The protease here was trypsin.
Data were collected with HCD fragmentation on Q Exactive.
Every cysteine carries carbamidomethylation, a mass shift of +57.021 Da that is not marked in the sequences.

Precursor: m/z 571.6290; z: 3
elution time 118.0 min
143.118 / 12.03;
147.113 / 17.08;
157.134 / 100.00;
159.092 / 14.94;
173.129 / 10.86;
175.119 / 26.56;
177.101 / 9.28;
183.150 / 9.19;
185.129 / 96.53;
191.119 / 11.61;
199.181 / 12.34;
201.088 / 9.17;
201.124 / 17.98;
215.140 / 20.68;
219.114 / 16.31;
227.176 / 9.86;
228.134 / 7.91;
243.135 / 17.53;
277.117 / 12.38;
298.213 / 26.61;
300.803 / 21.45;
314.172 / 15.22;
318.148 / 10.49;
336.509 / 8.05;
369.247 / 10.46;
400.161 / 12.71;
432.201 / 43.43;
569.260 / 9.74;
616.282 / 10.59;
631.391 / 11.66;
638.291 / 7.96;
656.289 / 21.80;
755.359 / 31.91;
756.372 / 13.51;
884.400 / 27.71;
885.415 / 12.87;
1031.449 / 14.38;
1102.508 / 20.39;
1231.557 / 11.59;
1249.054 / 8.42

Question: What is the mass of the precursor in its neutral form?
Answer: Using (m/z − 1.00728) × 3, the mass is 1711.865 Da.

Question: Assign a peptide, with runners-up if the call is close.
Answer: ALLALEAFQ[+0.9840]VSHPCR, 99%

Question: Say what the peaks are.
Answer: 157.134 is a2, 175.119 is y1, 185.129 is b2, 191.119 is int. AF-CO, 199.181 is int. LL-CO, 201.088 is int. EA, 215.140 is int. LE-CO, 219.114 is int. AF, 227.176 is int. LL, 243.135 is int. LE, 277.117 is int. FQ[+0.9840], 298.213 is b3, 314.172 is int. ALE, 369.247 is b4, 432.201 is y3, 569.260 is y4, 616.282 is y10++, 638.291 is y5-H2O, 656.289 is y5, 755.359 is y6, 756.372 is y13-NH3++, 884.400 is y7, 1102.508 is y9, 1231.557 is y10